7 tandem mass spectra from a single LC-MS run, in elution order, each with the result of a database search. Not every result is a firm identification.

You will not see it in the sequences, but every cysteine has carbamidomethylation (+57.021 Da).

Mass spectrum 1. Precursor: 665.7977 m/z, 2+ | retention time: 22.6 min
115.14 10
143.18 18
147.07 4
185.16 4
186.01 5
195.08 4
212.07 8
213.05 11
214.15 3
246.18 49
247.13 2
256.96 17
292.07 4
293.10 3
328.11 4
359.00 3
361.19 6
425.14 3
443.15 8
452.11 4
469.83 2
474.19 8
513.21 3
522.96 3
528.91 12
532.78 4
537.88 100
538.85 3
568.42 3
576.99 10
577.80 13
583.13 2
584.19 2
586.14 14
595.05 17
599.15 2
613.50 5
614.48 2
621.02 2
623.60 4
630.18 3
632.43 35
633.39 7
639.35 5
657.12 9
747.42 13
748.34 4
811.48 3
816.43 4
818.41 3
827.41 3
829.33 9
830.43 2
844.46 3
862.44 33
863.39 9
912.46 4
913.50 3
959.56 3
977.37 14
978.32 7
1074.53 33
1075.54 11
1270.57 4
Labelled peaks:
- a(2), 115.14
- b(2), 143.18
- y(2), 246.18
- y(3), 361.19
- b(5)-NH3, 452.11
- y(4), 474.19
- y(10)-H2O(2+), 528.91
- y(10)(2+), 537.88
- y(11)(2+), 595.05
- y(6), 632.43
- y(6) iso1, 633.39
- parent-H2O(2+), 657.12
- y(7), 747.42
- y(7) iso1, 748.34
- a(9), 829.33
- y(8)-H2O, 844.46
- y(8), 862.44
- y(8) iso1, 863.39
- y(9)-H2O, 959.56
- y(9), 977.37
- y(9) iso1, 978.32
- y(10), 1074.53
- y(10) iso1, 1075.54
Leading candidate: AANPDN[+0.9840]DGTIDAR (near certain, 98%)
Modifications: deamidation on N6 | Elemental formula: C52H83N17O24 | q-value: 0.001 | Taxon: Methylorubrum extorquens

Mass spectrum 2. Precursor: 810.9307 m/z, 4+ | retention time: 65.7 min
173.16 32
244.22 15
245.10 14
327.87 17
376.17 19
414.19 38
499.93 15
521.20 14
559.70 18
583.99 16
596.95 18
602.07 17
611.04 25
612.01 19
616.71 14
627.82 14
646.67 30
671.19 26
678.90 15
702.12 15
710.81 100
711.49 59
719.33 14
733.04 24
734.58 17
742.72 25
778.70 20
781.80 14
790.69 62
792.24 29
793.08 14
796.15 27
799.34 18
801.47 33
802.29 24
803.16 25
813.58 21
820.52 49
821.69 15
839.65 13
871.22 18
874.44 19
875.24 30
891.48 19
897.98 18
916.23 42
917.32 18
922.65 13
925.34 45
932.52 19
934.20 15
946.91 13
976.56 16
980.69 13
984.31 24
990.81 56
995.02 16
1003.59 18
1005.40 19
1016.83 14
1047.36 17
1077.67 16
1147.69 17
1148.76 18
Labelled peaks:
- y(5), 646.67
- b(14)(2+), 733.04
- b(15)(2+), 790.69
- y(7), 820.52
- y(7) iso1, 821.69
- y(8)-NH3 or b(17)(2+), 874.44
- y(8), 891.48
- b(18)-H2O(2+), 916.23
- b(18)(2+), 925.34
- b(19)(2+), 990.81
- b(20)(2+), 1047.36
- y(11), 1147.69
Leading candidate: AIKRVEAITQGSPLDPATMIGAQASSEQLEK selected as M+1 (very likely, 90%)
Modifications: none | Elemental formula: C138H235N39O48S | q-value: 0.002 | Taxon: Methylorubrum extorquens

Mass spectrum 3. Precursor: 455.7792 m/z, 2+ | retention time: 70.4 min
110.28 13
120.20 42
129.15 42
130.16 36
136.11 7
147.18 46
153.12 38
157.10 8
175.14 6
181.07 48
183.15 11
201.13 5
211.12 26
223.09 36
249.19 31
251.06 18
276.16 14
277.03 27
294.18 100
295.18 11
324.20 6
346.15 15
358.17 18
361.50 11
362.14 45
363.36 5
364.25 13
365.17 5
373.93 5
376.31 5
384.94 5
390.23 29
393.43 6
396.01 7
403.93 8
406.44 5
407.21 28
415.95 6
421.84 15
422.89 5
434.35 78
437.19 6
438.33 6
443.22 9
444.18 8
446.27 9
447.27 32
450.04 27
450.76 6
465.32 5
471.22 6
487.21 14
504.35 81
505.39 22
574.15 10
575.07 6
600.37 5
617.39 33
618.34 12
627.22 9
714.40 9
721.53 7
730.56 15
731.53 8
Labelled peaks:
- imm F, 120.20
- y(1)-H2O, 129.15
- y(1), 147.18
- a(1), 153.12
- b(1), 181.07
- b(2)-H2O or y(2)-H2O, 276.16
- y(2) or b(2), 294.18
- y(3)-NH3 or b(3)-NH3, 390.23
- b(3) or y(3), 407.21
- parent-H2O(2+), 447.27
- y(4), 504.35
- y(4) iso1, 505.39
- y(5), 617.39
- y(5) iso1, 618.34
- y(6), 730.56
- y(6) iso1, 731.53
Leading candidate: [+43.0058]-HILPLFK (very likely, 90%)
Modifications: carbamylation on the N-terminus | Elemental formula: C45H71N11O9 | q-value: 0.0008

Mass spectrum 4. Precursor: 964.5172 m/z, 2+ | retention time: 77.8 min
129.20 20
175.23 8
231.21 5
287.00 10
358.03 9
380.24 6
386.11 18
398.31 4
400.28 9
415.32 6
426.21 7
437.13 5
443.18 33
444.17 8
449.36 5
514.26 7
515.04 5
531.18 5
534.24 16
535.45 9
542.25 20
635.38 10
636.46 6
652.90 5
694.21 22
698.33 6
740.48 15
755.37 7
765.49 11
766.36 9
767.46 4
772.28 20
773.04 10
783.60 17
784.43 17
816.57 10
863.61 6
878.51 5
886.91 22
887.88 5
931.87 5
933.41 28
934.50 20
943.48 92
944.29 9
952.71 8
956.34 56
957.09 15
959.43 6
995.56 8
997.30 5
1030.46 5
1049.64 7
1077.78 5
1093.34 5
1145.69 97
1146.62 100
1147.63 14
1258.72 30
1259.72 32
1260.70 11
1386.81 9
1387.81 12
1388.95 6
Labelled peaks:
- a(1), 129.20
- y(1), 175.23
- a(3), 358.03
- b(3), 386.11
- a(4), 415.32
- b(4)-NH3, 426.21
- y(3), 437.13
- b(4), 443.18
- b(4) iso1, 444.17
- a(5), 514.26
- y(4), 534.24
- b(5), 542.25
- y(5), 635.38
- y(12)(2+), 694.21
- a(7), 755.37
- b(7)-H2O, 765.49
- y(14)(2+), 772.28
- b(7), 783.60
- b(8)-NH3, 863.61
- y(16)(2+), 886.91
- y(8), 933.41
- y(8) iso1, 934.50
- parent-NH3(2+), 956.34
- b(9), 995.56
- y(9)-H2O, 1030.46
- b(10)-NH3, 1049.64
- y(10), 1145.69
- y(11), 1258.72
- y(12), 1386.81
Leading candidate: [+43.0058]-LNDGVKLPDANITPVYR (very likely, 90%)
Modifications: carbamylation on the N-terminus | Elemental formula: C85H138N24O27 | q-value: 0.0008

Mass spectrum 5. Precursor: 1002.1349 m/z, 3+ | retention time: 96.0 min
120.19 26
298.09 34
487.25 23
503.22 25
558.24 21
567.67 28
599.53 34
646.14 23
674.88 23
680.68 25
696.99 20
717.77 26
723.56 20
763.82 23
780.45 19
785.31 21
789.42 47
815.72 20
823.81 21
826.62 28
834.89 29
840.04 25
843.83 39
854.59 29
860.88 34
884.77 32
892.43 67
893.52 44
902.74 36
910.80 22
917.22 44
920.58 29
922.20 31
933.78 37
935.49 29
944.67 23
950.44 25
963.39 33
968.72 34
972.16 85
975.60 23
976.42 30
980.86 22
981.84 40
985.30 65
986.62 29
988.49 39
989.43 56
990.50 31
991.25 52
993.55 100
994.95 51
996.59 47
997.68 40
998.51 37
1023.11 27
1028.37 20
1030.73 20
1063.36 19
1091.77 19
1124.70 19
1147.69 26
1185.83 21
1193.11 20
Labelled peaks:
- imm F, 120.19
- b(14)(2+), 696.99
- b(15)-H2O(2+), 723.56
- y(8), 892.43
- y(8) iso1, 893.52
- b(9), 935.49
- b(19)(2+), 963.39
- y(19)(2+), 986.62
- y(23)(2+), 1185.83
Leading candidate: M[+15.9949]LTQSGTTVPGSDTAFLSDADPLSAFSDR selected as M+1 (long shot, 25%)

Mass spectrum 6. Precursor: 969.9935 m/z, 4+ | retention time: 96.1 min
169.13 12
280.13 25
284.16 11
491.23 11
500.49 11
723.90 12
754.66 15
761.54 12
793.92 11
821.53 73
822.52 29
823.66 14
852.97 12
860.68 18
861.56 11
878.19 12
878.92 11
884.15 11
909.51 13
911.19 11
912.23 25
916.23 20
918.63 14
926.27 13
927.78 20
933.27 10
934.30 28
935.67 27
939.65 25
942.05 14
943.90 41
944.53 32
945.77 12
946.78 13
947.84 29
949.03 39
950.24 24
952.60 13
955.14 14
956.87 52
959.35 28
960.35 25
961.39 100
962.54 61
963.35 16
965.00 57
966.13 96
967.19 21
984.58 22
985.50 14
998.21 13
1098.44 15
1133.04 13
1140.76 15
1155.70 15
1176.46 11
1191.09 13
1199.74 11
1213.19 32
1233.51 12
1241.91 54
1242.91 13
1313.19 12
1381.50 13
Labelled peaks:
- b(3), 284.16
- y(7), 821.53
- y(7) iso1, 822.52
- b(15)(2+), 884.15
- b(26)(3+), 965.00
- y(8), 984.58
- y(8) iso1, 985.50
- b(17)(2+), 998.21
- b(22)(2+), 1241.91
Leading candidate: IVAVDDKFMFTVRDEVENTSANPVTLYPYSLVSR selected as M+1 (toss-up, 45%) / IVAVDDKFMFTVRDEVENTSAN[+0.9840]PVTLYPYSLVSR (long shot, 15%) / IVAVDDKFMFTVRDEVEN[+0.9840]TSANPVTLYPYSLVSR (long shot, 10%)
Deamidation and a 13C precursor both add about 1 Da.

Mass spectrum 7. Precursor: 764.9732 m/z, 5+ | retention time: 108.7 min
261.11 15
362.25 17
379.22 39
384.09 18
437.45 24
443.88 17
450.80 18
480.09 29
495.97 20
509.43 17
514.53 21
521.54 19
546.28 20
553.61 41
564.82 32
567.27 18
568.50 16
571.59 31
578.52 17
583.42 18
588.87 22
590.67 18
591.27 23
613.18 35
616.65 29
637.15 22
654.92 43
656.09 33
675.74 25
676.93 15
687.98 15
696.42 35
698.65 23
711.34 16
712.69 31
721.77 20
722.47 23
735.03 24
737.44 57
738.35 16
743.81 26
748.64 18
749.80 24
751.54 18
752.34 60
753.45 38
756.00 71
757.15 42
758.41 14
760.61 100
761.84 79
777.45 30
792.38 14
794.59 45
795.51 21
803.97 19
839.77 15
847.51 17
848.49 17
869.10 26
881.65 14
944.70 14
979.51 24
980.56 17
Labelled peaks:
- y(3)-NH3 or b(3)-NH3, 362.25
- y(3) or b(3), 379.22
- b(5)-H2O, 546.28
- y(7), 737.44
- y(7) iso1, 738.35
- y(8), 794.59
- y(8) iso1, 795.51
- b(15)(2+), 847.51
- y(10), 979.51
- y(10) iso1, 980.56
Leading candidate: NTYANHAFENFEIAAYESLLTIGEAAGQGGSLTGFR selected as M+1 (very likely, 85%)
Modifications: none | Elemental formula: C170H251N45O56 | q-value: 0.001

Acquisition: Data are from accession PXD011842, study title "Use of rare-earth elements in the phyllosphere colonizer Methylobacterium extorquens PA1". organism=Methylorubrum extorquens PA1. Cells lysed in 8 M urea by sonication, reduced with TCEP, alkylated with iodoacetamide, trypsin-digested, C18-desalted; nanoLC on a 50 cm EASY-Spray C18 column, Orbitrap Fusion DDA top-speed with HCD and ion-trap MS2. Experimental condition: strain: PA1; material: bacterial cells; setting: in planta (Arabidopsis thaliana phyllosphere). Protein digestion was performed with trypsin. Precursors were fragmented using HCD; instrument: Orbitrap Fusion. Expect fragment mass errors of up to 0.5 m/z.